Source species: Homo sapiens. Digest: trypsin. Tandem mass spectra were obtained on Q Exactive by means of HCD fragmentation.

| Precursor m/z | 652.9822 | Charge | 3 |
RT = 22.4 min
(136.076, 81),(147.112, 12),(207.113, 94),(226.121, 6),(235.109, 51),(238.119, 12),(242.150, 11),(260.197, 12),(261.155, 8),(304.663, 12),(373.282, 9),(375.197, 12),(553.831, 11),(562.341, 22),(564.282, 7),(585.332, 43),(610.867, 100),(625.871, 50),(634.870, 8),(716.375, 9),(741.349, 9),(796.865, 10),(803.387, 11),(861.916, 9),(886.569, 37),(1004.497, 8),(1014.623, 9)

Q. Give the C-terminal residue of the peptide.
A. Lysine (K)

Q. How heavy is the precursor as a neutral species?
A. 1955.925 Da, obtained as 3 × (m/z − 1.00728).

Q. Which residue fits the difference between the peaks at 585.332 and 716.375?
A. The interval measures 131.043 and matches methionine (M), residue mass 131.040.

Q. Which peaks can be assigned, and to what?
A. 147.112 y1 +K, 261.155 y2 +N, 375.197 y3 +N, 585.332 y5 +PI, 716.375 y6 +M, 1004.497 y8 +C[+57.0215]K, 741.349 y12^2, 861.916 y14^2 +LQ, 235.109 b2 +AY, 796.865 y13-17^2, 207.113 a2, 242.150 internal LQ, 136.076 immonium Y

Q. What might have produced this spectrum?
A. {"AYLQSDQFC[+57.0215]KMPINNK": "confident, 99%"}

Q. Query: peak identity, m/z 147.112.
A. m/z 147.112: y1, the last residue (K), charge 1+.

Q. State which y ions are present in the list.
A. y1, y2, y3, y5, y6, y8, y12 and y14.

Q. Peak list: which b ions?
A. b2.